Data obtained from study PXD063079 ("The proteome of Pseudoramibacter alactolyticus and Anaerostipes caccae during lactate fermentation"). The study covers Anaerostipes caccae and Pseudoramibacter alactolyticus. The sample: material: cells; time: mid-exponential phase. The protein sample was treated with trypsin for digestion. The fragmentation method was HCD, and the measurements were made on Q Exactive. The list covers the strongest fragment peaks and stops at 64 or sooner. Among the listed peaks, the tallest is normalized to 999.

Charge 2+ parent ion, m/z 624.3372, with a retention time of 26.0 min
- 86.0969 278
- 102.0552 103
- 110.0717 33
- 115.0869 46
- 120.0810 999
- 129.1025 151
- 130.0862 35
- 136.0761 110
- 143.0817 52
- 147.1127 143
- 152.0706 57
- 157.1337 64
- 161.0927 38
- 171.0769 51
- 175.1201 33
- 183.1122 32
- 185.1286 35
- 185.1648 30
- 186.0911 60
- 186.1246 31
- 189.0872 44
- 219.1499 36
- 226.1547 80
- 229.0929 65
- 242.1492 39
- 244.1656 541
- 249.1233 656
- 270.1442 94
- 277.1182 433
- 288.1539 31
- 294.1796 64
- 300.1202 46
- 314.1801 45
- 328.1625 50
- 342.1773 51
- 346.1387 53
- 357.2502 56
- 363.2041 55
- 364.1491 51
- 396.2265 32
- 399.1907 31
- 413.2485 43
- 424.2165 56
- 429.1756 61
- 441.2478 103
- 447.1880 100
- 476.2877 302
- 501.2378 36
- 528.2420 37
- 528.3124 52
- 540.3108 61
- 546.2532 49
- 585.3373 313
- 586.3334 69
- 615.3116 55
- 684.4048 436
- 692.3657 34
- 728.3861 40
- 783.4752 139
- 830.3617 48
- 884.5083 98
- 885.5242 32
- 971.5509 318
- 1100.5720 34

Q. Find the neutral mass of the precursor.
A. The expression (m/z − 1.00728) × 2 evaluates to 1246.660 Da.

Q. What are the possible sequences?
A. FESTVVGGNIPK
Posterior probability: 99%

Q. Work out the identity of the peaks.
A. 86.10 -> immonium L/I; 102.06 -> immonium E; 120.08 -> immonium F; 129.10 -> y1-H2O; 130.09 -> y1-NH3; 147.11 -> y1; 161.09 -> internal ST-CO; 171.08 -> internal ST-H2O; 189.09 -> internal ST; 226.15 -> y2-H2O; 229.09 -> internal GGN; 244.17 -> y2; 249.12 -> a2; 270.14 -> internal STV-H2O; 277.12 -> b2; 288.15 -> internal STV; 328.16 -> internal VGGN; 342.18 -> internal GGNI; 346.14 -> b3-H2O; 357.25 -> y3; 364.15 -> b3; 447.19 -> b4-H2O; 528.31 -> y5; 546.25 -> b5-H2O; 585.34 -> y6; 684.40 -> y7; 783.48 -> y8; 971.55 -> y10